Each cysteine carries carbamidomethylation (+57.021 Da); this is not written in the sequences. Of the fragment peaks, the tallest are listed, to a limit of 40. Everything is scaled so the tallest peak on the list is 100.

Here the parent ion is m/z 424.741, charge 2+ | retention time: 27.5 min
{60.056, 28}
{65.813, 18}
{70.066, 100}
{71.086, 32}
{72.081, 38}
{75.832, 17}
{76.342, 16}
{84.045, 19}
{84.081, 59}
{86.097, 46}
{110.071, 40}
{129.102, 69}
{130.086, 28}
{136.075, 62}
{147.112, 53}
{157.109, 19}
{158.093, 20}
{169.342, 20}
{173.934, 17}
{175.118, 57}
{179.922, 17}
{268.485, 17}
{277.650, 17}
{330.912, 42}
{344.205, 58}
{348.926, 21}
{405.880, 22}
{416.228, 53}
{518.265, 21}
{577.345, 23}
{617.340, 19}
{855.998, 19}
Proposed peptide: RDVFVGR, 98%
Modified residues: none | Backbone bonds with an ion: 4 of 6 | Organism: Bacillus atrophaeus | Measured neutral mass: 847.467 Da | Order not fixed by the main ion series: R1-D2, V3-F4
Peak labels: 72.081 = immonium V, 157.109 = y1-H2O, 158.093 = y1-NH3, 175.118 = y1, 416.228 = p-NH3^2, 518.265 = b4, 577.345 = y5, 617.340 = b5

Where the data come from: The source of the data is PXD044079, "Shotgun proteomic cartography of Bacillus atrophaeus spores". The sample derives from Bacillus atrophaeus ATCC 9372. Spore proteins briefly migrated on SDS-PAGE, excised as a single band, trypsin digested, and analysed by LC-MS/MS on a Q Exactive HF. Conditions of this sample: strain: ATCC 9372; material: spores; extract: SDS-PAGE single band, trypsin digest. Protease for the digest: trypsin. These spectra were measured on Q Exactive HF.